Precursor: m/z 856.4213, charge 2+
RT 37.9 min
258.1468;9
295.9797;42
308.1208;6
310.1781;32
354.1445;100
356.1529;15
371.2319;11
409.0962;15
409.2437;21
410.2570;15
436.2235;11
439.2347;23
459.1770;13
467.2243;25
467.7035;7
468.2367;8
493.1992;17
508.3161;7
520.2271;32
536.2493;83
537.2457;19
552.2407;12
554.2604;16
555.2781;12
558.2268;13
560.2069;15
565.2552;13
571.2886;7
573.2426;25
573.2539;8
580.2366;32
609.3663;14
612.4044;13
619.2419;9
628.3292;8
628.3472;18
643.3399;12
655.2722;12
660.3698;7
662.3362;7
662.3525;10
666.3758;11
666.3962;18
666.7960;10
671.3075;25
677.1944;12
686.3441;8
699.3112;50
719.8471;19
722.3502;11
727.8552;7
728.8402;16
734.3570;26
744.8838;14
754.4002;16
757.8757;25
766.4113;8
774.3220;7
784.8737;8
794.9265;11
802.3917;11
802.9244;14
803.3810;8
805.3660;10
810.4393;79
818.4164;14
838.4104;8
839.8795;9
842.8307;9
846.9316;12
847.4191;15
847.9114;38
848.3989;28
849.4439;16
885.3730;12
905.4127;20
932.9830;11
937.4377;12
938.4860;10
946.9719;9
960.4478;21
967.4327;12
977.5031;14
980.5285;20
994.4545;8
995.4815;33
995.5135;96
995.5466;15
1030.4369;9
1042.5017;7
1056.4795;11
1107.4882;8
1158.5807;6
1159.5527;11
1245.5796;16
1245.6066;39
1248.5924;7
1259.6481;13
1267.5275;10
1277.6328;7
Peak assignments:
  258.1468 internal GTV
  310.1781 y2
  354.1445 b3
  409.2437 y3
  467.2243 b4
  508.3161 y4
  536.2493 b5-H2O
  554.2604 b5
  571.2886 y11-NH3^2
  609.3663 y5
  666.3758 y6
  699.3112 b6-H2O
  810.4393 y8
  847.4191 p-H2O^2
  847.9114 p-NH3^2
  885.3730 b8-NH3
  938.4860 y9
  977.5031 y10-H2O
  995.5135 y10
  1158.5807 y11
  1245.6066 y12
Proposed peptide: (pyro)-QNQISYGQGSGTVVYK, 0.99
Mods: cyclisation to pyroglutamate on the N-terminus
Mass error: +3.9 ppm
Intensity explained: 38%
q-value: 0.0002
Protein: Olfactomedin 4 (OLFM4, F1MVJ8)
Observed mass: 1710.828 Da
Residues whose order the peaks leave open: Q1-Q3, G9-S10, Y15-K16

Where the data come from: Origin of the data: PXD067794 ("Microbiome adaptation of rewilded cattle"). Sample: Bos taurus. The sample: material: feces; setting: rewilded free-ranging herd, forest and coastal foraging; extract: microbial cell protein, in-gel tryptic digest. The protease here was trypsin. For these measurements the instrument was timsTOF Pro.